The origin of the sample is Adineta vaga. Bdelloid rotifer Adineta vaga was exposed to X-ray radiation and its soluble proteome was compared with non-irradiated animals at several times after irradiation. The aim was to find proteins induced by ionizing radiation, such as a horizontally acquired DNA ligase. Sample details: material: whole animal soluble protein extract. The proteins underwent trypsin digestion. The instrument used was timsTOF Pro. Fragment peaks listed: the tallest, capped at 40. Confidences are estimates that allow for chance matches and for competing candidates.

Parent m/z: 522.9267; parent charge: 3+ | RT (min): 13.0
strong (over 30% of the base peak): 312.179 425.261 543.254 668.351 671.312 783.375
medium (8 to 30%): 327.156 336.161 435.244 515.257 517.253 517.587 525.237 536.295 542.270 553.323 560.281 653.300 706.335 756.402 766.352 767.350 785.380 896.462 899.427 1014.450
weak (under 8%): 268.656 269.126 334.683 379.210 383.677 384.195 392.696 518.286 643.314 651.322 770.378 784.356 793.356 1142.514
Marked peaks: 312.179 = y2, 425.261 = y3, 553.323 = y4, 668.351 = y5, 334.683 = y5(2+), 783.375 = y6, 896.462 = y7, 543.254 = b4, 671.312 = b5, 336.161 = b5(2+), 392.696 = b6(2+), 899.427 = b7, 1014.450 = b8, 1142.514 = b9, 536.295 = y4-17, 651.322 = y5-17, 766.352 = y6-17, 383.677 = y6-17(2+), 269.126 = b2-17, 525.237 = b4-18, 653.300 = b5-18, 327.156 = b5-18(2+), 384.195 = b6-17(2+), 515.257 = a4, 643.314 = a5, 517.253 = precursor-17(3+), 379.210 = QIH internal, 542.270 = RQEQ internal
Rank 1: ERQEQLDDQIHR
How sure: high
Close rivals: none close
Modifications: none
Calculated mass: 1565.7546 Da
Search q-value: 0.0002
Observed mass: 1565.758 Da